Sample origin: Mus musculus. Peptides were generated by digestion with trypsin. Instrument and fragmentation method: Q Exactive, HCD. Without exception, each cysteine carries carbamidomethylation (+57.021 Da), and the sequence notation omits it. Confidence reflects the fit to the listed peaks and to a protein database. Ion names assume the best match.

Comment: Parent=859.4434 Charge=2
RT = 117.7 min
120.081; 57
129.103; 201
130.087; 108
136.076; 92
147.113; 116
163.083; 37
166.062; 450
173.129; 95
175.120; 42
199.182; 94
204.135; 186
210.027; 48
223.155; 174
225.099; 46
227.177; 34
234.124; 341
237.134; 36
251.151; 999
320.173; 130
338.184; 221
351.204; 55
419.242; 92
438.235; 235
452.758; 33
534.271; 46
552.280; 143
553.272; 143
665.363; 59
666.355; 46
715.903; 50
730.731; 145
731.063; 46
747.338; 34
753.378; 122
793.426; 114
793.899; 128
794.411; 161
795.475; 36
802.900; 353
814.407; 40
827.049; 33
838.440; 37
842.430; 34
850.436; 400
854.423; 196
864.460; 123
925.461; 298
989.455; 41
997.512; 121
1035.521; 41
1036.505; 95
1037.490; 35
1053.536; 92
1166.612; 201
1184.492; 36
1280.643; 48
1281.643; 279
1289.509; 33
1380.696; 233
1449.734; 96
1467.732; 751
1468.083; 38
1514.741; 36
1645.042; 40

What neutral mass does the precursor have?
1716.872 Da, calculated as (m/z − 1.00728) × 2.

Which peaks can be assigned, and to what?
imm F = 120.08; y1-H2O = 129.10; y1-NH3 = 130.09; y1 = 147.11; y2 = 204.14; a2 = 223.16; int. HS = 225.10; b2 = 251.15; b3-H2O = 320.17; b3 = 338.18; y3 = 351.20; b4-H2O = 419.24; y4 = 438.24; b5-H2O = 534.27; b5 = 552.28; y5 = 553.27; b6 = 665.36; y6 = 666.36; y7 = 753.38; b7 = 793.43; y15-H2O^2 = 793.90; y15^2 = 802.90; prec-H2O^2 = 850.44; y8 = 854.42; b8 = 864.46; y9 = 925.46; b10-NH3 = 1035.52; y10-NH3 = 1036.51; y10 = 1053.54; y11 = 1166.61; b12 = 1280.64; y12 = 1281.64; y13 = 1380.70; y14-H2O = 1449.73; y14 = 1467.73; b14 = 1514.74

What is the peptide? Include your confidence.
IHSVDLQATSLDSFGK
Reliability: secure
Next best: none